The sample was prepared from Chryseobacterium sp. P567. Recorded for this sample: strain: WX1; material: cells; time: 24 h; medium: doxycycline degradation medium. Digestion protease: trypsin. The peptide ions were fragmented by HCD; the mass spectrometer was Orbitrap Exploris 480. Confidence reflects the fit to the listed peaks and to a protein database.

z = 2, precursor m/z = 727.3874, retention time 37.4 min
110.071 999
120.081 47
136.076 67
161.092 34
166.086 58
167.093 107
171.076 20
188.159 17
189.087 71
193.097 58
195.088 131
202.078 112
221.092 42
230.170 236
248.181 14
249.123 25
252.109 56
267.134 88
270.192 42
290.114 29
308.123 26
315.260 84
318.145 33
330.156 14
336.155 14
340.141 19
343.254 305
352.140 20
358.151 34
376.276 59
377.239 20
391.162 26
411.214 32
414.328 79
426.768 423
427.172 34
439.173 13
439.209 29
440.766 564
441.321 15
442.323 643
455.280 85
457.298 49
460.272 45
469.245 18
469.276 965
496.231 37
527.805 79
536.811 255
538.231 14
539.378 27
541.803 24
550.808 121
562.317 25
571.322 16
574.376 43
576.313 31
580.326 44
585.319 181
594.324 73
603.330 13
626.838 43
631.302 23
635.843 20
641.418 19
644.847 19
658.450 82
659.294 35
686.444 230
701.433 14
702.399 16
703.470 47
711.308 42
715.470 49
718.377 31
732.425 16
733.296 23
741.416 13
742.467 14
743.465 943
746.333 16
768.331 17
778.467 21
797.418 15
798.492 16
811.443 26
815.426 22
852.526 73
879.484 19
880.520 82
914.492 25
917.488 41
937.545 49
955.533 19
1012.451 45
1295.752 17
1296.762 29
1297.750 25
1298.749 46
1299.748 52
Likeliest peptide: [+229.1629]-IVPFGHGYSTF 99%
Molecular formula: C68[13C]4H101N14[15N]O17
Precursor error: -0.1 ppm
Intensity explained: 76%
Bonds covered: 10 of 10
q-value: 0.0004
Precursor neutral mass: 1452.760 Da
Peptide ends: one end was not made by the enzyme
Marked peaks: 110.071: Imm-H, 120.081: Imm-F, 136.076: Imm-Y, 161.092: int. ST-CO, 166.086: y1, 167.093: int. GH-CO, 171.076: int. ST-H2O, 189.087: int. ST, 193.097: int. GY-CO, 195.088: int. GH, 221.092: int. GY, 230.170: tag ion, 249.123: y2-H2O, 252.109: int. GHG, 267.134: y2, 290.114: int. GYS-H2O, 308.123: int. GYS, 315.260: a1, 336.155: y3-H2O, 343.254: b1, 358.151: int. HGY, 414.328: a2, 439.209: int. PFGH, 440.766: b6^2, 442.323: b2, 460.272: b7-H2O^2, 469.276: b7^2, 496.231: int. PFGHG, 539.378: b3, 541.803: b8-H2O^2, 550.808: b8^2, 585.319: b9-H2O^2, 594.324: b9^2, 635.843: b10-H2O^2, 644.847: b10^2, 658.450: a4, 659.294: int. PFGHGY, 686.444: b4, 711.308: y6, 715.470: a5, 718.377: parent-H2O^2, 743.465: b5, 768.331: y7, 852.526: a6, 880.520: b6, 937.545: b7, 1012.451: y9